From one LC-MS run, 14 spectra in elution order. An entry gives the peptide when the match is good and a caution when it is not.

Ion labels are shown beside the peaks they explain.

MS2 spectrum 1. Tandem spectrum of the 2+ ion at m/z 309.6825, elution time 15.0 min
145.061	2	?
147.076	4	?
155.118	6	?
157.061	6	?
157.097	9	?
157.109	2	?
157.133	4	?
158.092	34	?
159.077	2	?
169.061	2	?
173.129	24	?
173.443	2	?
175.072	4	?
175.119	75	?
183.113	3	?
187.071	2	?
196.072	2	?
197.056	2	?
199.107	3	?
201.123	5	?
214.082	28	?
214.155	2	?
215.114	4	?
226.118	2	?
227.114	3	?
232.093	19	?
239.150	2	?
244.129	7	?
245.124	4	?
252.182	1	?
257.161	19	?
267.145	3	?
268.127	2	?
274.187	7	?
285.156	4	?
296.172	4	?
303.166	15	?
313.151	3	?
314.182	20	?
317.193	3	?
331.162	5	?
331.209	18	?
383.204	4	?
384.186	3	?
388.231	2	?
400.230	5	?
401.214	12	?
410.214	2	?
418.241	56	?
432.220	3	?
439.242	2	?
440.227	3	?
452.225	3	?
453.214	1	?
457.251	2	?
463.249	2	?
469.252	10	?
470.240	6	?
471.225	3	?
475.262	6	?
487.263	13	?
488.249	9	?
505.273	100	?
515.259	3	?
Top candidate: not identified

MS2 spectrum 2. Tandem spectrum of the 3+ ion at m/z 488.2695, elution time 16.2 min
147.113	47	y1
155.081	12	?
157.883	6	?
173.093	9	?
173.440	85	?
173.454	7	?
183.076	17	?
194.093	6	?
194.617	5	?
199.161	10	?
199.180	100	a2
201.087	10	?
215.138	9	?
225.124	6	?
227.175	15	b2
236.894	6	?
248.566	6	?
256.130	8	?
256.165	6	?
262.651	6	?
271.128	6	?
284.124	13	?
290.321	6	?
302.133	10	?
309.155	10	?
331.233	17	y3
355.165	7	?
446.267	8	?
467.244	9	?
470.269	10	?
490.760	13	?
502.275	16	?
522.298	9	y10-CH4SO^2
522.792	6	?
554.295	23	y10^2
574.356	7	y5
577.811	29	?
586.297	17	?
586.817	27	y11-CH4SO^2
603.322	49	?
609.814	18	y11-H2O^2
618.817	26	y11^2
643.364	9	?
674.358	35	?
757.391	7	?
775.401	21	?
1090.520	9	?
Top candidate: LIESGM[Oxidation]NKKDAIK
Probability: 0.95
Monoisotopic mass: 1461.7861 Da; Organism: Clostridioides difficile

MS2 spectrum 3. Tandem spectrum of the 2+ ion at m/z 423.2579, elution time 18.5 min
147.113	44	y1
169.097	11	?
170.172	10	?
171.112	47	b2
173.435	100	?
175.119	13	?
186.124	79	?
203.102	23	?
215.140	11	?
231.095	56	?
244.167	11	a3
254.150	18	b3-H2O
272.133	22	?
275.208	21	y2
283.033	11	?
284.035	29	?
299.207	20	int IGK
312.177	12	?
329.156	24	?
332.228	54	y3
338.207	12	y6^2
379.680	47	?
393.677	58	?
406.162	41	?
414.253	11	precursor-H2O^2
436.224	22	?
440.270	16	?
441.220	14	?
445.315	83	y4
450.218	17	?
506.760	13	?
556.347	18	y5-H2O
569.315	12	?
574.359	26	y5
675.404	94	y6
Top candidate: GLTEIGKK
Probability: 0.98
Monoisotopic mass: 844.5018 Da; Organism: Clostridioides difficile

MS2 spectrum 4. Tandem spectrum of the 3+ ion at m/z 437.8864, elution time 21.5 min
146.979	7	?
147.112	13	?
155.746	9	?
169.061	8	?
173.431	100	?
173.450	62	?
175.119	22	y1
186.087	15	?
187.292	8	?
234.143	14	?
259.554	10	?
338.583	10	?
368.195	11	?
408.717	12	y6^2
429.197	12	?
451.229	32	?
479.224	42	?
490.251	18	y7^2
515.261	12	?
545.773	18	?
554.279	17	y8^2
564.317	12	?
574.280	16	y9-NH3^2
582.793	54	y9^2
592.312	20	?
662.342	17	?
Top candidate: FGQYNEELRR
Probability: 0.98
Monoisotopic mass: 1310.6367 Da

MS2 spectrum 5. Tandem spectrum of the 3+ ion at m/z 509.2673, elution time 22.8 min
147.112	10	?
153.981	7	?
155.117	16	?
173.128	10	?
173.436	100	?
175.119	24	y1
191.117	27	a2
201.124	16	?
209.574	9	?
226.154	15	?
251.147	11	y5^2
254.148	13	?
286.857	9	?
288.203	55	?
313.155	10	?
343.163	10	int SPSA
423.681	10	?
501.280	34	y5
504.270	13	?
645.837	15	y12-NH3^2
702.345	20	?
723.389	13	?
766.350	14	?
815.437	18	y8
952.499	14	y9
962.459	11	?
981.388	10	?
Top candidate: AFQNIHNISPSAAR
Probability: 0.80

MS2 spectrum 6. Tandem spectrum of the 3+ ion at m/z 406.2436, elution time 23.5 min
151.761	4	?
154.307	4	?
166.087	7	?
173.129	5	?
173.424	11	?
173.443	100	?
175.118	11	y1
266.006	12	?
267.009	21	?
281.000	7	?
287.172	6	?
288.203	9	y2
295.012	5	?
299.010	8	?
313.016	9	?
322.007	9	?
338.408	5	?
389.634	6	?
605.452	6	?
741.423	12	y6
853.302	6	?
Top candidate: KLHPPNIELR
Probability: 0.75

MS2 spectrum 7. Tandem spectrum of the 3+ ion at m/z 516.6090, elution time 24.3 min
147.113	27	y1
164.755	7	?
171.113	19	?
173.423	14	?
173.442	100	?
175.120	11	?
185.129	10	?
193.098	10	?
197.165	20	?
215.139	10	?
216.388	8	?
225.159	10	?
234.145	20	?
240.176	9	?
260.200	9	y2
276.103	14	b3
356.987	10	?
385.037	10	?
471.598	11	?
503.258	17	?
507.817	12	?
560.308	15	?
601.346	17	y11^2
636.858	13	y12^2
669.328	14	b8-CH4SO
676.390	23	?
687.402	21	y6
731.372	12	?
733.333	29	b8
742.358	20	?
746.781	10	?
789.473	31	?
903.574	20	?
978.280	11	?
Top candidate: AGM[Oxidation]AGSIEKANELLK
Probability: 0.85
Monoisotopic mass: 1546.8025 Da; Organism: Clostridioides difficile

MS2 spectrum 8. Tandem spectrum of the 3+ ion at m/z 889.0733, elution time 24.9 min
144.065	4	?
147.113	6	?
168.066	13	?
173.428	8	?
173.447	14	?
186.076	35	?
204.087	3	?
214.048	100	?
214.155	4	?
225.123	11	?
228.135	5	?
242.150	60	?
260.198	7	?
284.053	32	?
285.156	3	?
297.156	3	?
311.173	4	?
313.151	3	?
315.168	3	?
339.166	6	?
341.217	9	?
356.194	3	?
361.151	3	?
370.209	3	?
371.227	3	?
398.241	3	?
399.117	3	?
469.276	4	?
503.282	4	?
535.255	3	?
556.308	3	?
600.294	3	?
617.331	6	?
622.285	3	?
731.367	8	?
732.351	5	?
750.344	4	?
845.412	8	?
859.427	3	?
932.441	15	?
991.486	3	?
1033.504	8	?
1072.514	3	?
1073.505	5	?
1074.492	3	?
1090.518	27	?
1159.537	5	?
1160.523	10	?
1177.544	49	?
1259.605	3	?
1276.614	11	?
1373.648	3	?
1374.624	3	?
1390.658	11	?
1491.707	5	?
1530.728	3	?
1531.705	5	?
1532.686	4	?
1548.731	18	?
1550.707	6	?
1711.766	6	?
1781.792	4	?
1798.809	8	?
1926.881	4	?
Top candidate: unidentified

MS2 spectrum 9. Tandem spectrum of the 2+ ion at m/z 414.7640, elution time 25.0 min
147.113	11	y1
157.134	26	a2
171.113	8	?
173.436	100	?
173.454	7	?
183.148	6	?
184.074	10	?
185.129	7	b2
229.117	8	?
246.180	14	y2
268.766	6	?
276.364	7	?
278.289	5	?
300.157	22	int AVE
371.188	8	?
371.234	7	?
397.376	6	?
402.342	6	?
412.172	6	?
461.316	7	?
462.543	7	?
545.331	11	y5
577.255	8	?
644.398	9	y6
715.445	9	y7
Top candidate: LAVEAVVK
Probability: 0.90
Monoisotopic mass: 827.5117 Da; Organism: Clostridioides difficile

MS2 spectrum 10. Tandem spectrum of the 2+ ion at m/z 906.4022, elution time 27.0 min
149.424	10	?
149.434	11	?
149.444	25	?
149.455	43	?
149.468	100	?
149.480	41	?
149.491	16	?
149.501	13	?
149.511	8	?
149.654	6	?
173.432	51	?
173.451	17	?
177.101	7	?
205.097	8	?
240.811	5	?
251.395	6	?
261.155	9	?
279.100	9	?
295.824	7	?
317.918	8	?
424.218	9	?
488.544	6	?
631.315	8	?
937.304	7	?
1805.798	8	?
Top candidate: no peptide assigned

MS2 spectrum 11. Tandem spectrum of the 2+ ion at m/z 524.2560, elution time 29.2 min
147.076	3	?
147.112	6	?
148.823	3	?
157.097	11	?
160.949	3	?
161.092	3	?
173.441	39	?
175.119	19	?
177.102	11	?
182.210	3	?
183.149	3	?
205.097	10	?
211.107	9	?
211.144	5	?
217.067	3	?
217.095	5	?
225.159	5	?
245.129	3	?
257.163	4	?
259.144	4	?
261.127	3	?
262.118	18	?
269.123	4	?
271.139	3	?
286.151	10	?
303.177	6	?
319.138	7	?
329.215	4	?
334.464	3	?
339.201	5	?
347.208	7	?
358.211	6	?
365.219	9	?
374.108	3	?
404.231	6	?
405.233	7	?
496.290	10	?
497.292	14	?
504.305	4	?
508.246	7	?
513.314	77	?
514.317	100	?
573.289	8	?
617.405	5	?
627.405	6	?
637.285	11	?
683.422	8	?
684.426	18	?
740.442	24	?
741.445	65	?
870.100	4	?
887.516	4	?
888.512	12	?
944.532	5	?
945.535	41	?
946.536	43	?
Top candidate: unassigned

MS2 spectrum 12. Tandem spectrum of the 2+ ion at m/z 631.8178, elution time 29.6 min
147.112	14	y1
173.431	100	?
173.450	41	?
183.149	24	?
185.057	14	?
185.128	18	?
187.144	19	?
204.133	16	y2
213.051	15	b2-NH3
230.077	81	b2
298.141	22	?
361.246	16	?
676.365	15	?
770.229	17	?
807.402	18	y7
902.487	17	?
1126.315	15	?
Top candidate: DNLIM[Oxidation]VDIEGK
Probability: 0.85
Monoisotopic mass: 1261.6224 Da; Organism: Clostridioides difficile

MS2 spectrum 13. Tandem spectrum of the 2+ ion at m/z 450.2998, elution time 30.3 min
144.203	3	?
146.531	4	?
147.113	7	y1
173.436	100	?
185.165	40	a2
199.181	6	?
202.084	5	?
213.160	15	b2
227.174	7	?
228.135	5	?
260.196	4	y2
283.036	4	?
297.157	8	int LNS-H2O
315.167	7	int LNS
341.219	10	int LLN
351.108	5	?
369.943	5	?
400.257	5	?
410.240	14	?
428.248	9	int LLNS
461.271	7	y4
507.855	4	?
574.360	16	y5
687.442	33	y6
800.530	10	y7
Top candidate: VLLLNSIK
Probability: 0.98
Monoisotopic mass: 898.5852 Da; Organism: Clostridioides difficile

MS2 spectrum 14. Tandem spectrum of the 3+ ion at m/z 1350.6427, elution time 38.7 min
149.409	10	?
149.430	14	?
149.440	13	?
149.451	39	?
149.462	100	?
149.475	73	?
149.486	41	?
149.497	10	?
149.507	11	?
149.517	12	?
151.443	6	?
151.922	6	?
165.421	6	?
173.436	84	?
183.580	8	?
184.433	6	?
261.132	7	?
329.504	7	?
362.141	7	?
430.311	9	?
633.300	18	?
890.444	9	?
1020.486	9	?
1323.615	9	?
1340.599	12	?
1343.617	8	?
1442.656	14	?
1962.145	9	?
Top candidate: no reliable match

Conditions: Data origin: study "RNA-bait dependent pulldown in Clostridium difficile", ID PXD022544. The sample was prepared from Clostridioides difficile 630. Bait RNAs coupled to adaptor-biotin streptavidin Dynabeads M-270; lysate applied, washed, eluted with LDS sample buffer; LC-MS/MS on Orbitrap Fusion. Sample details: strain: 630; material: cell lysate; extract: RNA-bait pull-down eluate (streptavidin beads). Digestion was done with trypsin. Mass spectrometer: Orbitrap Fusion. Fragmentation method: HCD.